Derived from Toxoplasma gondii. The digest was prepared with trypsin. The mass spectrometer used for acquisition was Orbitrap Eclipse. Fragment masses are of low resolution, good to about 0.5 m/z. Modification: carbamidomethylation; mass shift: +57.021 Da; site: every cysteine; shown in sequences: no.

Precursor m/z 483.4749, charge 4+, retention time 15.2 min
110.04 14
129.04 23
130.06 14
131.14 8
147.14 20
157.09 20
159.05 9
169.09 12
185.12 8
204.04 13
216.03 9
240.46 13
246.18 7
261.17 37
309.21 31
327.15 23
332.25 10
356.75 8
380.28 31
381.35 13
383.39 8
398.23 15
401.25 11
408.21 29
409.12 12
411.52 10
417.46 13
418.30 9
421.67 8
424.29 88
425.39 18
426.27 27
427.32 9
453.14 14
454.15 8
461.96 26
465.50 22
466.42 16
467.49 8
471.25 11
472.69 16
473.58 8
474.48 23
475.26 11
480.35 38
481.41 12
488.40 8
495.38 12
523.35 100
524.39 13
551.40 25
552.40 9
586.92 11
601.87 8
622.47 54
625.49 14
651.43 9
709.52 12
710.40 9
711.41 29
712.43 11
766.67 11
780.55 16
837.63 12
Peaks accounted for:
- 246.18: y2 +AR
- 383.39: y3 +H
- 480.35: y4 +P
- 551.40: y5 +A
- 711.41: y6 +C
- 625.49: y11^2
- 709.52: y13^2 +PA
- 185.12: b2 +SP
- 601.87: b12-H2O^2
- 157.09: a2 or y1-H2O
- 110.04: Imm-H
- 481.41: y4 isotope
- 552.40: y5 isotope
- 712.43: y6 isotope
Best candidate: SPSQNPAHACAVCAPHAR
Confidence: secure
PTMs: only the fixed ones
Calculated mass: 1929.8686 Da
Mass error: +1.0 ppm
Protein match: Uncharacterized protein (TGME49_246590, S8EV55)
Species: Toxoplasma gondii
Measured neutral mass: 1929.870 Da
Stretches of unproven order: S1-P2, S3-N5, P6-A7, H8-V12, A17-R18